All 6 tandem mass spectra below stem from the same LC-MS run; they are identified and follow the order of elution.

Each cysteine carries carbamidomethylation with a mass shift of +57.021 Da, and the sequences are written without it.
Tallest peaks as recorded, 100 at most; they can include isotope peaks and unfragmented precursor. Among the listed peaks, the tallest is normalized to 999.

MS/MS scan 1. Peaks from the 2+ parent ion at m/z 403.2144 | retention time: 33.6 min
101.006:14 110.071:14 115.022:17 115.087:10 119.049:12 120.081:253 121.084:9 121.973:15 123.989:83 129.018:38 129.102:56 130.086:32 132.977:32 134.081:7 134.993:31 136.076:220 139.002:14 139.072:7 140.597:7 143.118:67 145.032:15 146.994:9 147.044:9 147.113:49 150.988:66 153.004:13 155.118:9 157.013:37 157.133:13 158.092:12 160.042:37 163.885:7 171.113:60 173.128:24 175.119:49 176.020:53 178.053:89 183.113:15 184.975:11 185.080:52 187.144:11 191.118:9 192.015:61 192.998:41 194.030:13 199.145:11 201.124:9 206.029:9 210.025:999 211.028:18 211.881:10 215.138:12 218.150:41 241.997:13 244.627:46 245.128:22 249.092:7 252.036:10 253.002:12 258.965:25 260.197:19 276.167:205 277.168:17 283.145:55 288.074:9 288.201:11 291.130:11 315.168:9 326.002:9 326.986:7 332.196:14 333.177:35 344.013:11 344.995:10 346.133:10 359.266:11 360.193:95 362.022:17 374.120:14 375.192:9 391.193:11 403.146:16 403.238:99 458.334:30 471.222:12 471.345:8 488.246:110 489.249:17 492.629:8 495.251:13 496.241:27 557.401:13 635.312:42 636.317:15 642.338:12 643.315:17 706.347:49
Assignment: VAFPDTR (confidence 99%)
Peaks accounted for:
immonium F: 120.081
immonium F isotope: 121.084
a2: 143.118
y1-17: 158.092
b2: 171.113
y1: 175.119
y4(2+): 244.627
y4(2+) isotope: 245.128
y2: 276.167
y2 isotope: 277.168
y3: 391.193
y4-17: 471.222
y4: 488.246
y4 isotope: 489.249
y5: 635.312
y5 isotope: 636.317
y6: 706.347

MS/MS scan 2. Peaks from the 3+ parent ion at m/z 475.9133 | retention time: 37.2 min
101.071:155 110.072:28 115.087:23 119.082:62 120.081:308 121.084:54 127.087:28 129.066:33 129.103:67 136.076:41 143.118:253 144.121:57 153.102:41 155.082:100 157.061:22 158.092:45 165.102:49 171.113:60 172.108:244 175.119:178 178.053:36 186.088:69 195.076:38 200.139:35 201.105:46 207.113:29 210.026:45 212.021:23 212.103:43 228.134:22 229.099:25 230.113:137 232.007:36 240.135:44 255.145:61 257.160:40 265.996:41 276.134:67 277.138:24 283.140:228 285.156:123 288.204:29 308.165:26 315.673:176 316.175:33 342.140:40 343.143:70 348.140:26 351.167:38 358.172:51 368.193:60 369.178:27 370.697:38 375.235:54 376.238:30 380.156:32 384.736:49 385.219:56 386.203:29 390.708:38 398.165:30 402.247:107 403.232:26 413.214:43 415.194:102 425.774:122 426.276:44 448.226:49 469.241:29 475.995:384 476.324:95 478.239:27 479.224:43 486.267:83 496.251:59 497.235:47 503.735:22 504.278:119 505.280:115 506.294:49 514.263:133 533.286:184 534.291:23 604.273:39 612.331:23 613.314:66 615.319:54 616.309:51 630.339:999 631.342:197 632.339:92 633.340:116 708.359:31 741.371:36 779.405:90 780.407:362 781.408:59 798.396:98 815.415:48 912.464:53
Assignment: TQQGVPGQPMNLR (confidence 99%)
Peaks accounted for:
immonium Q: 101.071
y1-17: 158.092
y1: 175.119
b2-18: 212.103
b2: 230.113
PGQ internal: 283.140
QGV internal: 285.156
y2: 288.204
y5(2+): 315.673
y5(2+) isotope: 316.175
PMN internal: 343.143
b3: 358.172
y3-17: 385.219
b4-17: 398.165
y3: 402.247
QQGV internal: 413.214
b4: 415.194
y8-17(2+): 448.226
a5: 486.267
b5-18: 496.251
b5-17: 497.235
b5: 514.263
y4: 533.286
y4 isotope: 534.291
y5-17: 613.314
y5: 630.339
y5 isotope: 631.342
y6-17: 741.371
y7-17: 798.396
y7: 815.415
y8: 912.464
Apparently also in the isolation window: AVFQESIR (2+, m/z 475.26): b2 171.113, y3 375.235, y4 504.278, y5 632.339, y6 779.405

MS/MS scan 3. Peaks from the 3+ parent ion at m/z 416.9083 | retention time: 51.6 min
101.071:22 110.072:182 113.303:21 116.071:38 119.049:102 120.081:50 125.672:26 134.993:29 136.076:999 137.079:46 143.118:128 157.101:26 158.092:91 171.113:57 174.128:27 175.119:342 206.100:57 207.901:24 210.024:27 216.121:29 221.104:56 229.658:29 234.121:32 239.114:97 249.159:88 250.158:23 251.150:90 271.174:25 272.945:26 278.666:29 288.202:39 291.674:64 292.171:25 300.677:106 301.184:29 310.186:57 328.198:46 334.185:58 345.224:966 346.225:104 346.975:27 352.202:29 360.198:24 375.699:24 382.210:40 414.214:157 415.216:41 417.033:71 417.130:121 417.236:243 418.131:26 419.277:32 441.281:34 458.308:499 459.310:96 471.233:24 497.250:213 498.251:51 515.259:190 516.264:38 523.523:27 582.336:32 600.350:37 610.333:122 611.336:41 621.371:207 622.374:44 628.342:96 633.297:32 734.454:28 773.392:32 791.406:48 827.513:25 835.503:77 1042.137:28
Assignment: YLHTIYLGIR (confidence 99%)
Peaks accounted for:
immonium H: 110.072
immonium Y: 136.076
immonium Y isotope: 137.079
LG-28 internal: 143.118
y1-17: 158.092
LG internal: 171.113
y1: 175.119
HT-18 internal: 221.104
y4(2+): 229.658
HT internal: 239.114
a2: 249.159
LH internal: 251.150
y2-17: 271.174
y2: 288.202
y3-17: 328.198
y3: 345.224
y3 isotope: 346.225
b3: 414.214
b3 isotope: 415.216
y4-17: 441.281
y4: 458.308
y4 isotope: 459.310
b4-18: 497.250
b4-18 isotope: 498.251
b4: 515.259
b4 isotope: 516.264
a5: 600.350
b5-18: 610.333
b5-18 isotope: 611.336
y5: 621.371
y5 isotope: 622.374
b5: 628.342
y6: 734.454
b6-18: 773.392
b6: 791.406
y7: 835.503

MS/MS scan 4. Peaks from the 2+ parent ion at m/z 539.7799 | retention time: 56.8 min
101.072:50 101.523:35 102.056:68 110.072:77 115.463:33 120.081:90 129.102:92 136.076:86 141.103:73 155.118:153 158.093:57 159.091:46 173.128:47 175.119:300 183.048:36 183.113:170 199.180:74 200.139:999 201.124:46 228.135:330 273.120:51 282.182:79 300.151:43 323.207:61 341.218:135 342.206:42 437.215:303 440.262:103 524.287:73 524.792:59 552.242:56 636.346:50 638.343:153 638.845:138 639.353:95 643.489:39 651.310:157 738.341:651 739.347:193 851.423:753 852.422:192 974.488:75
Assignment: NLLSVDFDR (confidence 99%)
Peaks accounted for:
immonium F: 120.081
y1-17: 158.093
LS-28 internal: 173.128
y1: 175.119
LS-18 internal: 183.113
a2: 200.139
LS internal: 201.124
b2: 228.135
y2-17: 273.120
b3-18: 323.207
b3: 341.218
y3: 437.215
y4: 552.242
y5: 651.310
y6: 738.341
y6 isotope: 739.347
y7: 851.423
y7 isotope: 852.422

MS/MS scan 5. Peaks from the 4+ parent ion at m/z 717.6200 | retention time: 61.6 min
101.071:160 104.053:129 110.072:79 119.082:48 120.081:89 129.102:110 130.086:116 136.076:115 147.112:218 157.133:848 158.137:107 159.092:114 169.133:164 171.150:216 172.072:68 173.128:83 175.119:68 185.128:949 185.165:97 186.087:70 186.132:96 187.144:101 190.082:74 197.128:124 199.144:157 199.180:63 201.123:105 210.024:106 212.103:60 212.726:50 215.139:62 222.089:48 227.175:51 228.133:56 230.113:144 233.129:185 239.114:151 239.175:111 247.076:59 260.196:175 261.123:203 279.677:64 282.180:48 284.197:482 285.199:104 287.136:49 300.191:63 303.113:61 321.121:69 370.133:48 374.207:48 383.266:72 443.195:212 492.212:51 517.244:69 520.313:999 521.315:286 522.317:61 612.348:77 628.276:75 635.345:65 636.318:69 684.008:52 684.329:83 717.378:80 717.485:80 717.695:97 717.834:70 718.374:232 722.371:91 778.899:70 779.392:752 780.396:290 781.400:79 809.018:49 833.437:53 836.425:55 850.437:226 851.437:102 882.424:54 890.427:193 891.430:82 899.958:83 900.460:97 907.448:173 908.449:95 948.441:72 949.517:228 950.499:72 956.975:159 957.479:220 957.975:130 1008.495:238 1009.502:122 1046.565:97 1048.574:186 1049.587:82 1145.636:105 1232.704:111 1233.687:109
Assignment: ALVVTIQEAHGLPVMDGQTQGSDPYIK (confidence 90%)
Peaks accounted for:
immonium Q: 101.071
immonium M: 104.053
immonium H: 110.072
y1-18: 129.102
y1-17: 130.086
immonium Y: 136.076
y1: 147.112
a2: 157.133
a2 isotope: 158.137
PV-28 internal: 169.133
VV-28 internal: 171.150
VT-28 internal: 173.128
b2: 185.128
GQ internal: 186.087
b2 isotope: 186.132
TI-28 internal: 187.144
PV internal: 197.128
VV internal: 199.144
VT internal: 201.123
QT-18 internal: 212.103
TI internal: 215.139
QT internal: 230.113
PY-28 internal: 233.129
MD internal: 247.076
y2: 260.196
PY internal: 261.123
VVT-18 internal: 282.180
b3: 284.197
b3 isotope: 285.199
GQT internal: 287.136
VVT internal: 300.191
PYI internal: 374.207
b4: 383.266
PVMD internal: 443.195
y4: 520.313
y4 isotope: 521.315
y4 2nd isotope: 522.317
PVMDGQ internal: 628.276
y5: 635.345
y6: 722.371
y7: 779.392
y7 isotope: 780.396
y7 2nd isotope: 781.400
y8-17: 890.427
y8-17 isotope: 891.430
y8: 907.448
y8 isotope: 908.449
y9: 1008.495
y9 isotope: 1009.502
b12: 1232.704

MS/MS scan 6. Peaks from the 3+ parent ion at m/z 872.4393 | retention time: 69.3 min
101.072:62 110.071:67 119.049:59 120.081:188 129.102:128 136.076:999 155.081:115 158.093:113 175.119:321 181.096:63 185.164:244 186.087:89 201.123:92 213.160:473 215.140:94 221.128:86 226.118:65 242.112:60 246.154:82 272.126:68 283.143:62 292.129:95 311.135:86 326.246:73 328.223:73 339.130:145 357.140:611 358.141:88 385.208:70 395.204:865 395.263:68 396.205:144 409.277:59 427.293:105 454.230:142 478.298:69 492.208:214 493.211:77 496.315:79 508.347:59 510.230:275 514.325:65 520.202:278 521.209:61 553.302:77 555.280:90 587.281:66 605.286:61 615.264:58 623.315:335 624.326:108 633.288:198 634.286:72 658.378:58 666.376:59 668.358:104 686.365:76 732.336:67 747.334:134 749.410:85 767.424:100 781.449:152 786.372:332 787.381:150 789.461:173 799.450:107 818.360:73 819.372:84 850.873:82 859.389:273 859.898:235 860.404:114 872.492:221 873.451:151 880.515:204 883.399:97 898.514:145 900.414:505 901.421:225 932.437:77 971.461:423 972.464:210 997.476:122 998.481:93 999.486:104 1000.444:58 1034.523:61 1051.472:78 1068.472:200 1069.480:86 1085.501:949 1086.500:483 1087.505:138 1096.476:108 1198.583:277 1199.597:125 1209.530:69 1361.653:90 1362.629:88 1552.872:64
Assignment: VLLTSIDGVPGSDYINANYIDGYR (confidence 99%)
Peaks accounted for:
immonium Y: 136.076
PG internal: 155.081
y1-17: 158.093
y1: 175.119
a2: 185.164
NA internal: 186.087
SI internal: 201.123
b2: 213.160
LT internal: 215.140
PGS internal: 242.112
DGV internal: 272.126
b3: 326.246
LLT internal: 328.223
PGSD internal: 357.140
PGSD internal isotope: 358.141
IDGV internal: 385.208
y3: 395.204
y3 isotope: 396.205
b4-18: 409.277
b4: 427.293
b5-18: 496.315
y4: 510.230
b5: 514.325
PGSDY internal: 520.202
PGSDY internal isotope: 521.209
y5: 623.315
PGSDYI internal: 633.288
PGSDYI internal isotope: 634.286
b8-18: 781.449
y6: 786.372
y6 isotope: 787.381
b8: 799.450
y15-17(2+): 850.873
y15(2+): 859.389
y15(2+) isotope: 859.898
y15(2+) 2nd isotope: 860.404
b9-18: 880.515
y7-17: 883.399
b9: 898.514
y7: 900.414
y7 isotope: 901.421
y8: 971.461
y8 isotope: 972.464
y9-17: 1068.472
y9-17 isotope: 1069.480
y9: 1085.501
y9 isotope: 1086.500
y9 2nd isotope: 1087.505
y10: 1198.583
y11: 1361.653

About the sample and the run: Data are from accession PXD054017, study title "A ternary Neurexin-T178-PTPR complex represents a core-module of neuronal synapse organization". Species listed for the study: Mus musculus and Rattus norvegicus. Recorded for this sample: genotype: T178B knockdown (shRNA); treatment: affinity purification with anti-PTPRS; method: Q Exactive HF-X, HCD top25. Digestion of the proteins employed trypsin.